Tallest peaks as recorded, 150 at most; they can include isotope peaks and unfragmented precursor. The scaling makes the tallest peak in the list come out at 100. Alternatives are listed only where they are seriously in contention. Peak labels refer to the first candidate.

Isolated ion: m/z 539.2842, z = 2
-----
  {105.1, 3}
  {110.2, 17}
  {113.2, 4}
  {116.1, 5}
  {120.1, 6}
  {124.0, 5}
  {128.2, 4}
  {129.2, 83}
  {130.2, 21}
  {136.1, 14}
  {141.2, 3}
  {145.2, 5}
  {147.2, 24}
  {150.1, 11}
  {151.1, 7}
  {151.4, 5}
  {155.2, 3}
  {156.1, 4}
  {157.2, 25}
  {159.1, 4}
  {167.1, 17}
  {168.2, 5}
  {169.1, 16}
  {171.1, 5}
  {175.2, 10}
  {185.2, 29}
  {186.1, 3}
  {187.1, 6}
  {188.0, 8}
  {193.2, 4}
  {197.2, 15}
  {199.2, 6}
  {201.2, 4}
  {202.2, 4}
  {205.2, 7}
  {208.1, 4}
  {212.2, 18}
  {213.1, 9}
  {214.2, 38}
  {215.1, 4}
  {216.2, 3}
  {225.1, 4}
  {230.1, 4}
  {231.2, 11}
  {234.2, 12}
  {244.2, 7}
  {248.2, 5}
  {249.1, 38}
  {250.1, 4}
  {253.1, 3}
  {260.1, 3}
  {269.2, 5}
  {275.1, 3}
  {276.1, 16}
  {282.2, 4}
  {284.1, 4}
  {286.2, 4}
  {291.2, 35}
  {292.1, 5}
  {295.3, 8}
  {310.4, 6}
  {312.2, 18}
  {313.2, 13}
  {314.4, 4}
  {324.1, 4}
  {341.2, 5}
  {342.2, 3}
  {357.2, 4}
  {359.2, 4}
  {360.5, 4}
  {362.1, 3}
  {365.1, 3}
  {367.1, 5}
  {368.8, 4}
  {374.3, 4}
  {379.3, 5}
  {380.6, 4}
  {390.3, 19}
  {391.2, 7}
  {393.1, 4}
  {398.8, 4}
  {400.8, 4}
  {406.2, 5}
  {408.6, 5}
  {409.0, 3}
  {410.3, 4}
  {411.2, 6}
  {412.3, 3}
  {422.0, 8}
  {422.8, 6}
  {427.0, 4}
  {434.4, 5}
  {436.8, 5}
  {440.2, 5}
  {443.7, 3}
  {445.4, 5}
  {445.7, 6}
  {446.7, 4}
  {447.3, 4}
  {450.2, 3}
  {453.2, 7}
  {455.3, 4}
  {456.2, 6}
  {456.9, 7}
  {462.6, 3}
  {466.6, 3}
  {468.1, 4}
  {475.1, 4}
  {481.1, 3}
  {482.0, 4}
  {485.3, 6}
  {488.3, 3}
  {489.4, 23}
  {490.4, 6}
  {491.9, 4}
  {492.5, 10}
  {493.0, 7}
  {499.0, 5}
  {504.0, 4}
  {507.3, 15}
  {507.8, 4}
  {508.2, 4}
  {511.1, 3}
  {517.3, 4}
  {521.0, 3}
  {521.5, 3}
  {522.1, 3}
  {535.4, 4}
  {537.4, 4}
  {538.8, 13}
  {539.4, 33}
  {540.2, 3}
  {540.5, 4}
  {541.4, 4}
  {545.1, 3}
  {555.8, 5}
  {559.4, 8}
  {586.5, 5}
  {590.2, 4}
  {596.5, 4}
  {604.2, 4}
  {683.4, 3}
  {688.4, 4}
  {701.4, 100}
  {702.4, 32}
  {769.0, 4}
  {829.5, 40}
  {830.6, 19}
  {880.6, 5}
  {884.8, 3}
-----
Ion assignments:
  147.2 y1
  234.2 y2
  291.2 y3
  390.3 y4
  489.4 y5
  701.4 y7
  829.5 y8
  249.1 b2
  295.3 b5^2
  688.4 b6
  129.2 y1-H2O
  683.4 y7-H2O
  231.2 b2-H2O
  359.2 b3-H2O
  391.2 y4 M+1
  490.4 y5 M+1
  702.4 y7 M+1
  830.6 y8 M+1
Candidate sequences: {"TM[+15.9949]KPDVVGSK": "secure, 99%"}
Monoisotopic mass: 1076.5536 Da
Precursor mass error: +0.2 ppm
Share of listed intensity explained: 36%
Protein match: thioredoxin-dependent peroxiredoxin (LOC409954, A0A7M7G8Z8)
Location: 179-188
Species: Apis mellifera
Observed mass: 1076.554 Da
Order taken from the database: T1-M2, P4-D5

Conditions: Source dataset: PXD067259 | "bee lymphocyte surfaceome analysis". Material from Apis mellifera was analysed. Conditions of this sample: material: hemocytes; extract: cell-surface tryptic shaving peptides. Proteolytic enzyme: trypsin. Fragmentation: HCD; instrument: Orbitrap Exploris 240. The fragment scans are low resolution (about ±0.5 m/z).